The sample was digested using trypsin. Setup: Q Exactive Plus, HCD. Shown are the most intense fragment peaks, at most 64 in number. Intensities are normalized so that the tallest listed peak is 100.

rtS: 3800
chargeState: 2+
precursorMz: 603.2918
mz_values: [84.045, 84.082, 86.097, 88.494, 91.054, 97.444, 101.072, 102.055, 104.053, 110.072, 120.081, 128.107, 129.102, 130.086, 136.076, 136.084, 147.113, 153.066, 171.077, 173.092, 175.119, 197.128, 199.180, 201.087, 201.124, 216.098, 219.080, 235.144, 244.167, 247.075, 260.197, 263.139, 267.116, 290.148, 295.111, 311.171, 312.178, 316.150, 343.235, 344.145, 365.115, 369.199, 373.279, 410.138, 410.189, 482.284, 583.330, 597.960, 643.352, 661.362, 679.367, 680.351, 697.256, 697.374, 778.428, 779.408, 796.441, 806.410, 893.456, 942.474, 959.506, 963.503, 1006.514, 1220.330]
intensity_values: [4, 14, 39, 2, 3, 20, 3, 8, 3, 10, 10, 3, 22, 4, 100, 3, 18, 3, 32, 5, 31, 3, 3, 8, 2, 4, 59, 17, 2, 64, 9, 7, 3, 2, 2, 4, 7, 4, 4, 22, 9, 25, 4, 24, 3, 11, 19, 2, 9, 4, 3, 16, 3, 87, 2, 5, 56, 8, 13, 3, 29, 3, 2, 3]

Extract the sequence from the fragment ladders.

The precursor ion (m/z 603.2918, charge 2+) has a neutral mass of 1204.569 Da.

The y series is read from the C-terminus and starts from water plus a proton (19.018):
y1 175.119: +156.101 = R
y2 312.178: +137.059 = H
y3 369.199: +57.021 = G
y4 482.284: +113.085 = L/I
y5 583.330: +101.046 = T
y6 697.374: +114.044 = N
y7 796.441: +99.067 = V
y8 959.506: +163.065 = Y
Last y ion to MH+: 246.07 = a gap (could be D + M, in either order)

Start at 1.007 (a proton) and follow the b series from the N-terminus:
b2 247.075: +246.068 = a gap (could be D + M, in either order)
b3 410.138: +163.063 = Y

Result: (246.068 Da)YVNTLGHR, incomplete where a mass is shown. L is written for L/I.

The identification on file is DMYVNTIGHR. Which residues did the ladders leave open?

246.068 = DM (calculated 246.067)
Peptide mass: 1204.566 Da (calculated).

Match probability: 0.99
Assigned peaks: 136.076: imm(Y), 697.374: y6+, 247.075: b2+, 219.080: a2+, 796.441: y7+, 86.097: imm(L/I), 175.119: y1+, 959.506: y8+, 369.199: y3+, 410.138: b3+, 583.330: y5+, 235.144: YV-CO internal, 680.351: y6-NH3+, 482.284: y4+, 110.072: imm(H), 312.178: y2+, 263.139: YV internal, 779.408: y7-NH3+, 216.098: NT internal, 942.474: y8-NH3+, 679.367: y6-H2O+, 267.116: MY-CO internal, 104.053: imm(M), 295.111: MY internal, 778.428: y7-H2O+